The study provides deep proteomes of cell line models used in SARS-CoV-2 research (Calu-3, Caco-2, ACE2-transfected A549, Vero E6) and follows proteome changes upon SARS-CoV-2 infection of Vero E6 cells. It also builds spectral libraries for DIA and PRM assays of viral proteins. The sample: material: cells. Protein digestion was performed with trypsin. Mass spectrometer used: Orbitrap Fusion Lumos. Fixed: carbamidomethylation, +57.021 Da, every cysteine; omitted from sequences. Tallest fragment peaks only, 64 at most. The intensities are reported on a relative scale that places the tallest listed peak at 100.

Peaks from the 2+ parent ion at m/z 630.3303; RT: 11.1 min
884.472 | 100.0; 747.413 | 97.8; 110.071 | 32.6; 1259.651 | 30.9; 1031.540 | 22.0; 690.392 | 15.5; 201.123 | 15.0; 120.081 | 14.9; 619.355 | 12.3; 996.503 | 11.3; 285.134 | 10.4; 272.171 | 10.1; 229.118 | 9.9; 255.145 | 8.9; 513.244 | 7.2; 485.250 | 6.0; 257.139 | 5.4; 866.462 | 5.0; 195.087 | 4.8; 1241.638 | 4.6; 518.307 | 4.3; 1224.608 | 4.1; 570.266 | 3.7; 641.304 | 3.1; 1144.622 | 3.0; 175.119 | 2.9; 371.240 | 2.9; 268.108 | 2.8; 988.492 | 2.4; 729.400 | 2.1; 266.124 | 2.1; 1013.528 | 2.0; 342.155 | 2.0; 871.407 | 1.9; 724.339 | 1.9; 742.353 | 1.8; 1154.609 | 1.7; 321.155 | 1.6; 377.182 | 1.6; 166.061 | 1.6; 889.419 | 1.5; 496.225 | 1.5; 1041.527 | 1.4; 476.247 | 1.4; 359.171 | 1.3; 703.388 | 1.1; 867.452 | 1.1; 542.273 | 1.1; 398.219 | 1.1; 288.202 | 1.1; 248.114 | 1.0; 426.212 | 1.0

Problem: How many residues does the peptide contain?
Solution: 11 amino acid residues.

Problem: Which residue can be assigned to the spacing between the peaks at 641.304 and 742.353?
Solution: The interval measures 101.049 and matches threonine (T), residue mass 101.048.

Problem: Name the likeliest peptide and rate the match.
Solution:
1. DLFHGATFVPR	almost certain

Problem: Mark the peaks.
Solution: 175.119 y(1), 272.171 y(2), 371.240 y(3), 518.307 y(4), 619.355 y(5), 690.392 y(6), 747.413 y(7), 884.472 y(8), 1031.540 y(9), 1144.622 y(10), 229.118 b(2), 513.244 b(4), 570.266 b(5), 641.304 b(6), 321.155 b(6)²⁺, 742.353 b(7), 889.419 b(8), 988.492 b(9), 255.145 y(2)-NH3, 729.400 y(7)-H2O, 866.462 y(8)-H2O, 867.452 y(8)-NH3, 1013.528 y(9)-H2O, 724.339 b(7)-H2O, 871.407 b(8)-H2O, 201.123 a(2), 485.250 a(4), 542.273 a(5), 1259.651 precursor, 195.087 int. HG, 257.139 int. FH-CO, 266.124 int. HGA, 285.134 int. FH, 342.155 int. FHG, 377.182 int. GATF, 398.219 int. LFH, 110.071 immonium H, 120.081 immonium F

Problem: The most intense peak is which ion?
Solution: m/z 884.472 represents y(8), namely the last 8 residues (HGATFVPR), charge 1+.